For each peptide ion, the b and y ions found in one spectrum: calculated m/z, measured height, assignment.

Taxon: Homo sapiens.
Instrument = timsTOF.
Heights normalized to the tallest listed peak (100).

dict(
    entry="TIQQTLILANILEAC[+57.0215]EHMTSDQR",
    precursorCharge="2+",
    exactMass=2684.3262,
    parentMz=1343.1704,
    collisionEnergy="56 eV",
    peak_mz=[343.198, 572.304, 606.284, 798.472, 911.556, 982.593, 1163.457, 1209.720, 1234.494, 1363.536, 1476.621],
    ab=[90, 100, 90, 54, 54, 50, 39, 79, 36, 39, 56],
    label=["b3", "b5", "y5", "b7", "b8", "b9", "y9", "b11", "y10", "y11", "y12"]
)

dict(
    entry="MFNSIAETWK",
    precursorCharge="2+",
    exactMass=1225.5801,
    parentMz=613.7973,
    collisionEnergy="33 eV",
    peak_mz=[279.116, 333.192, 393.159, 434.240, 480.191, 563.282, 593.275, 634.320, 747.404, 834.436, 894.403, 948.479, 1095.547],
    ab=[61, 58, 32, 26, 100, 35, 21, 97, 32, 89, 55, 85, 55],
    label=["b2", "y2", "b3", "y3", "b4", "y4", "b5", "y5", "y6", "y7", "b8", "y8", "y9"]
)

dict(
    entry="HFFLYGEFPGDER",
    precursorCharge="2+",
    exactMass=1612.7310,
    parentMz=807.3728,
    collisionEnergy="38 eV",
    peak_mz=[285.135, 304.162, 419.188, 432.203, 545.287, 573.263, 708.350, 720.331, 765.372, 849.374, 894.414, 906.395, 1041.483, 1069.458, 1182.543, 1195.557, 1329.611, 1476.679],
    ab=[64, 82, 53, 72, 62, 92, 88, 100, 22, 22, 23, 41, 27, 37, 31, 18, 82, 25],
    label=["b2", "y2", "y3", "b3", "b4", "y5", "b5", "y6", "b6", "y7", "b7", "y8", "b8", "y9", "y10", "b10", "y11", "y12"]
)